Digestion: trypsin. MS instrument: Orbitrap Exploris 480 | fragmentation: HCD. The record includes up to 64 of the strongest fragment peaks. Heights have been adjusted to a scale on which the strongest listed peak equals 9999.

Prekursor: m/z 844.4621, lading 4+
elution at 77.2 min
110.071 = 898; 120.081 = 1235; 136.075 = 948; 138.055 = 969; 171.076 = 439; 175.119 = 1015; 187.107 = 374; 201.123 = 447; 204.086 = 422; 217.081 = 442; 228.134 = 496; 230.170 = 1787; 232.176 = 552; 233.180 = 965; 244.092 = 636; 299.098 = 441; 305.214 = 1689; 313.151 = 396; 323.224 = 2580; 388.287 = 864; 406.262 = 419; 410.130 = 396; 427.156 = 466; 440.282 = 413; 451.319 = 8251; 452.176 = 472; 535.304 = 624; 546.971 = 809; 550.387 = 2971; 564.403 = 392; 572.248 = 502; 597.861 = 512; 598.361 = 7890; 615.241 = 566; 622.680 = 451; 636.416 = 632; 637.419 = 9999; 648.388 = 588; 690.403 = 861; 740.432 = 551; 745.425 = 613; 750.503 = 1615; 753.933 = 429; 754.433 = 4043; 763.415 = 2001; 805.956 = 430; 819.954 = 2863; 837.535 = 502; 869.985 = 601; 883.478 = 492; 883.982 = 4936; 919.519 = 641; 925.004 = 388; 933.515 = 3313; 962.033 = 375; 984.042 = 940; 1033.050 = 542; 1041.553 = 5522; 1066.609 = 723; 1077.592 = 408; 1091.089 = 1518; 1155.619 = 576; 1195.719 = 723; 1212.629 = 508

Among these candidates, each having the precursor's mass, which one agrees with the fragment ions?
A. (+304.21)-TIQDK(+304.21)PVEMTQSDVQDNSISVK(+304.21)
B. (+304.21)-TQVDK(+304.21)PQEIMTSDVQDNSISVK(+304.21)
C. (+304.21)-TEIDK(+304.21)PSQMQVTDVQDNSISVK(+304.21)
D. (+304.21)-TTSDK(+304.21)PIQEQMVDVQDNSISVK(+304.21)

C: (+304.21)-TEIDK(+304.21)PSQMQVTDVQDNSISVK(+304.21). Count the b and y ions that match: 12 for A, 11 for B, 21 for C and 15 for D.

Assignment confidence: 0.99
Peak identities: y3 at 637.419 | y1 at 451.319 | b5++ at 598.361 | b13++ at 1041.553 | b10++ at 883.982 | b8++ at 754.433 | b11++ at 933.515 | y2 at 550.387 | b9++ at 819.954 | b4 at 763.415 | tag ion at 305.214 | y4 at 750.503 | b14++ at 1091.089 | b12++ at 984.042 | b7++ at 690.403 | b5 at 1195.719 | y7 at 1066.609 | int QD at 244.092 | b2 at 535.304 | b8-H2O++ at 745.425 | b3 at 648.388 | b16++ at 1212.629 | int PSQMQ at 572.248 | y5 at 837.535 | int QV at 228.134 | int VT at 201.123 | int TD at 217.081 | b1 at 406.262 | int PSQ at 313.151 | b11-NH3++ at 925.004 | int SV at 187.107